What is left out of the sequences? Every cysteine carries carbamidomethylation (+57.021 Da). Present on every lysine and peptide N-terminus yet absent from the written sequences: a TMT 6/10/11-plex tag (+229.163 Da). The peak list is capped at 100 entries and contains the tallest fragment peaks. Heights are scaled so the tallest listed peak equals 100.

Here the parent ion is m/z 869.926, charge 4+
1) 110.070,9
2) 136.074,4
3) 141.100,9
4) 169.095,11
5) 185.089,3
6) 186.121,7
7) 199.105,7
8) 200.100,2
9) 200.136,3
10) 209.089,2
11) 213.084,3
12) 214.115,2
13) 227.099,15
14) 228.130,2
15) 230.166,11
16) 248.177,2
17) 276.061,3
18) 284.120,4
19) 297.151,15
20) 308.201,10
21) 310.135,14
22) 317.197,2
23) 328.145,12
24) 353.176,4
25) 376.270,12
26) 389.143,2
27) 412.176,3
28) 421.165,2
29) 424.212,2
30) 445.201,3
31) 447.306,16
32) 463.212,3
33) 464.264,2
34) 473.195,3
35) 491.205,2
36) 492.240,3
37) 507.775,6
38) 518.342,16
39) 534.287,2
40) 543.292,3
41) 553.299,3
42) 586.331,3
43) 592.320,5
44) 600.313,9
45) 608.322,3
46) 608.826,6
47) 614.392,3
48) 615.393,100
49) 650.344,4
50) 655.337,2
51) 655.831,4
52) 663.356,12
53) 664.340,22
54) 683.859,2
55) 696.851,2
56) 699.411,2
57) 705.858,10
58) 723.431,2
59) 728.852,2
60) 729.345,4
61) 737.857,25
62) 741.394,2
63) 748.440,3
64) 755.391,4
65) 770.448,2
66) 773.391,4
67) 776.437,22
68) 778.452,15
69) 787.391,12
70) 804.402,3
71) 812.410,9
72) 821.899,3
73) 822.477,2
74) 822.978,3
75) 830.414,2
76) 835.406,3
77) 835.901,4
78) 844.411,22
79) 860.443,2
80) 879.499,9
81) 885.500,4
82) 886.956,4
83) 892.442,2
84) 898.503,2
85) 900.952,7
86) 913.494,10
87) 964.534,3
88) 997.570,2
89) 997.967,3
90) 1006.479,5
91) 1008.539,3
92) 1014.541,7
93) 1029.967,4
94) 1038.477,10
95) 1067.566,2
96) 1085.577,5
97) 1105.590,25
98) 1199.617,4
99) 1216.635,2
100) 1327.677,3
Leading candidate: SFQALHTANQM[Oxidation]VNICDPAQPETYPAAK (confidence 0.99)
Mods: oxidation on M11
Theoretical neutral mass: 3475.7270 Da
Protein's organism: Mus musculus
Residues the ladder does not order: C15-D16, P17-Q19
Marked peaks: y4 (615.39); b11^2+ (737.86); y8 (1105.59); b10^2+ (664.34); b13^2+ (844.41); b5 (776.44); y2 (447.31); y3 (518.34); int(PAQ) (297.15); y5 (778.45); int(PE) (227.10); int(PET-H2O) (310.14); int(PET) (328.15); b12^2+ (787.39); b4 (663.36); y1 (376.27); cleaved tag (230.17); int(PA) (169.10); y4^2+ (308.20); b6 (913.49); b16^2+ (1038.48); int(PA-CO) (141.10); y6 (879.50); b9^2+ (600.31); Imm-H (110.07); b14^2+ (900.95); int(PE-CO) (199.11); b7 (1014.54); int(VN-CO) (186.12); b7^2+ (507.78); b3 (592.32); b8 (1085.58); int(DPA) (284.12); Imm-Y (136.07); a6 (885.50); b13-NH3^2+ (835.90); b9 (1199.62); b16-NH3^2+ (1029.97); b11-NH3^2+ (729.35); b10-NH3^2+ (655.83); int(CD) (276.06); b10 (1327.68); y7 (1008.54); b8^2+ (543.29); int(DP) (213.08); y9-H2O^2+ (608.32); int(DP-CO) (185.09); int(DPAQ) (412.18); y8^2+ (553.30); a5 (748.44); b13-H2O^2+ (835.41); int(NI-CO) (200.14); b11-H2O^2+ (728.85); b2 (464.26); int(PETY) (491.21); b14-NH3^2+ (892.44); b8-H2O (1067.57); b8-H2O^2+ (534.29); int(QA) (200.10); int(NI) (228.13); int(ICD) (389.14); int(PE-H2O) (209.09); b1 (317.20); int(VN) (214.12); b10-H2O^2+ (655.34)

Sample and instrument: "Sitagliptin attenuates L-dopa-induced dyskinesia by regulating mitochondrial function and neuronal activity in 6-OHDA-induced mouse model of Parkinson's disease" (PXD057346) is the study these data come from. Organism(s): Mus musculus. Recorded for this sample: run type: fraction series; material: striatum; mixed conditions: vehicle + L-dopa and sitagliptin + L-dopa; fraction: fraction 07. Protease: trypsin. The instrument was Orbitrap Exploris 240, and the fragmentation method was HCD.